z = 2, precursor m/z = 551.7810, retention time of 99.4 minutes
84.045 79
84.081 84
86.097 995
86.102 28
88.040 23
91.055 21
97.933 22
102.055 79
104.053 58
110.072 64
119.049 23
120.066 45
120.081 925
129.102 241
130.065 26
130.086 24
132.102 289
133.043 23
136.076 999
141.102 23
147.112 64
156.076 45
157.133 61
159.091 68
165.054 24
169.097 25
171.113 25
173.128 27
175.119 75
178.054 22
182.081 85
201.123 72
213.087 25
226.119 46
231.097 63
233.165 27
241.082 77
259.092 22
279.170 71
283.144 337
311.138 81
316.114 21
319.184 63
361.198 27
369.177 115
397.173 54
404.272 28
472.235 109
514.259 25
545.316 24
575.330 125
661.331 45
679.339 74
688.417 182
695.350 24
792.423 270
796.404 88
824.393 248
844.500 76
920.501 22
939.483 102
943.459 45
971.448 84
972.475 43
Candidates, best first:
1) YFIRDEFL 99%
PTMs: none | Elemental formula: C54H75N11O14 | Theoretical neutral mass: 1101.5495 Da | Precursor error: -1.9 ppm | Explained intensity: 64% | Residues whose order the peaks leave open: R4-D5
Explained peaks: 132.102 [y1]; 279.170 [y2]; 679.339 [y5]; 792.423 [y6]; 939.483 [y7]; 311.138 [b2]; 695.350 [b5]; 824.393 [b6]; 661.331 [y5-H2O]; 283.144 [a2]; 514.259 [IRDE internal]; 84.045 [imm. E-H2O]; 86.097 [imm. L/I]; 88.040 [imm. D]; 102.055 [imm. E]; 120.081 [imm. F]; 136.076 [imm. Y]

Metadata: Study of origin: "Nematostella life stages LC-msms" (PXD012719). organism=Nematostella vectensis. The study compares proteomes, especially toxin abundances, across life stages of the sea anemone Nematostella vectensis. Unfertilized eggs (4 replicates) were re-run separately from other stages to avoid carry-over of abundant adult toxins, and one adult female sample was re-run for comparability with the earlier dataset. Digest: trypsin. Setup: Q Exactive, HCD.